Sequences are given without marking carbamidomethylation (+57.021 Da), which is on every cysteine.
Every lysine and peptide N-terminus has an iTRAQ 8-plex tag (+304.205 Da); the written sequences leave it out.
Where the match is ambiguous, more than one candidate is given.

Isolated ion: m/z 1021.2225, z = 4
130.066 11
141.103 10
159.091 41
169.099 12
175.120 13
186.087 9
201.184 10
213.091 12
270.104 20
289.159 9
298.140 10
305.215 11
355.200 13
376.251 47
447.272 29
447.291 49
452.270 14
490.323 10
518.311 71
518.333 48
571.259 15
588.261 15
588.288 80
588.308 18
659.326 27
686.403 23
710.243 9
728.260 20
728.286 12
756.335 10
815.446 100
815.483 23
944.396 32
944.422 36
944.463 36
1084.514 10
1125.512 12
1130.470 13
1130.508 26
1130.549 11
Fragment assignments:
- 159.091: Imm-W
- 175.120: y1
- 186.087: int. NA
- 270.104: int. PDG
- 289.159: y2
- 298.140: int. PAE
- 376.251: b1
- 447.291: b2
- 490.323: a3
- 518.333: b3
- 571.259: y5-NH3
- 588.288: y5
- 659.326: y6
- 686.403: b5
- 756.335: y7-NH3
- 815.446: b6
- 944.422: y9
- 1130.508: y10
Top candidate: AAAPAEPDGLDDDLVNAWAANLGDDGLWGNNAPAMNR
Est. probability: 0.90
Modifications: only the fixed ones
Chemical formula: C168[13C]7H265N50[15N]O60S
Share of listed intensity explained: 59%
Backbone bonds with an ion: 11 of 36
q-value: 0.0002
Precursor neutral mass: 4080.861 Da
Order taken from the database: P4-A5, P7-L27, G29-N31, P33-M35

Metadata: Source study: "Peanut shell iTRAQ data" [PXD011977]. Organism(s): Arachis hypogaea. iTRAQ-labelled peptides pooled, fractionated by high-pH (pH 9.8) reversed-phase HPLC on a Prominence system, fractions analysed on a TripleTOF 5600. Sample details: run type: fraction series; material: shell; extract: high-pH reversed-phase peptide fraction; itraq channels: mixed treatment conditions. Proteolysis: trypsin. MS/MS acquired on TripleTOF 5600.